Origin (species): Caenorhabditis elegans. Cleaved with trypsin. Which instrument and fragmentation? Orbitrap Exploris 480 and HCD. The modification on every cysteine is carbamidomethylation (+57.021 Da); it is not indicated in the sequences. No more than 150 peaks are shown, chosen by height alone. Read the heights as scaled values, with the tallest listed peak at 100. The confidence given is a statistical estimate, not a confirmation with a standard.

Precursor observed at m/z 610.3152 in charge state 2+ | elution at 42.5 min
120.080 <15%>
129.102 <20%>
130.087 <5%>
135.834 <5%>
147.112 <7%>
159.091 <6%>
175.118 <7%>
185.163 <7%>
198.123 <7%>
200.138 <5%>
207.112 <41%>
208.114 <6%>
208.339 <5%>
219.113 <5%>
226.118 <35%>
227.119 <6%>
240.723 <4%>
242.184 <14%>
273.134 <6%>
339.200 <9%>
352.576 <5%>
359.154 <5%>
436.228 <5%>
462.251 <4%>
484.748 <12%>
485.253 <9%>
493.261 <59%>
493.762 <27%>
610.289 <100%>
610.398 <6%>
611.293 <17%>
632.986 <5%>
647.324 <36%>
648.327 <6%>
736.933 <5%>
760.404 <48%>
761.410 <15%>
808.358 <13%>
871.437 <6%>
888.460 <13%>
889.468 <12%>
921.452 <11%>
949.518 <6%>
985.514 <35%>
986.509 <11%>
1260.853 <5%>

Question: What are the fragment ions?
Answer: 175.118 y1, 647.324 y5, 760.404 y6, 888.460 y7, 985.514 y8, 493.261 y8++, 871.437 y7-NH3, 484.748 y8-NH3++, 207.112 a2, 198.123 int(PQ-CO), 226.118 int(PQ), 339.200 int(PQI), 120.080 immonium F, 159.091 immonium W, 208.114 a2 isotope, 227.119 int(PQ) isotope, 485.253 y8-NH3++ isotope, 493.762 y8++ isotope, 648.327 y5 isotope, 761.410 y6 isotope, 889.468 y7 isotope

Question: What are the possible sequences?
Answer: SFPQIGQTWR, very high, 99%

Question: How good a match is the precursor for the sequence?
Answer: Computed m/z 610.3146, giving +1.1 ppm error.